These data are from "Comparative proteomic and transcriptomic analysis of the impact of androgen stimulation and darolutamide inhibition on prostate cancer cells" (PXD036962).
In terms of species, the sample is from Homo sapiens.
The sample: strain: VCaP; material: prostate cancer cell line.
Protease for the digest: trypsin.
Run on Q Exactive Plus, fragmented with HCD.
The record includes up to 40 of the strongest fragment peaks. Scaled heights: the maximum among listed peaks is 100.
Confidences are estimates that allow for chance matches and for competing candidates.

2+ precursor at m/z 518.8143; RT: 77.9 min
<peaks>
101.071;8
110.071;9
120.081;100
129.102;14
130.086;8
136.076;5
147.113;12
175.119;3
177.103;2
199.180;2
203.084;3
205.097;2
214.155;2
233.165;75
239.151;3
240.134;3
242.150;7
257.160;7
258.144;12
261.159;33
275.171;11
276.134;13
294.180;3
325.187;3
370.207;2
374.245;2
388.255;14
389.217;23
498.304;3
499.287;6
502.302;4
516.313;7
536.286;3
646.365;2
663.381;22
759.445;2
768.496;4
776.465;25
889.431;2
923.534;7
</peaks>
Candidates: {"LFLFQIQK": "99%"}
Modified residues: none
Molecular formula: C52H81N11O11
Mass error: +2.3 ppm
Share of listed intensity explained: 91%
Cleavages seen: 7 of 7
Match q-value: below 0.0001
Source protein: Zinc finger TRAF-type-containing protein 1 (ZFTRAF1, P0DTL6)
Location: 397-404
Assignments: 120.081 imm(F) | 233.165 a2 | 261.159 b2 | 776.465 y6 | 389.217 internal-LFQ | 663.381 y5 | 129.102 y1-H2O | 388.255 y3 | 276.134 internal-FQ | 147.113 y1 | 258.144 y2-NH3 | 275.171 y2 | 101.071 imm(Q) | 130.086 y1-NH3 | 242.150 internal-QI | 257.160 y2-H2O | 516.313 y4 | 923.534 y7 | 499.287 y4-NH3 | 502.302 internal-LFQI | 498.304 y4-H2O | 536.286 internal-FLFQ | 214.155 internal-QI-CO | 370.207 internal-QIQ | 759.445 y6-NH3 | 374.245 b3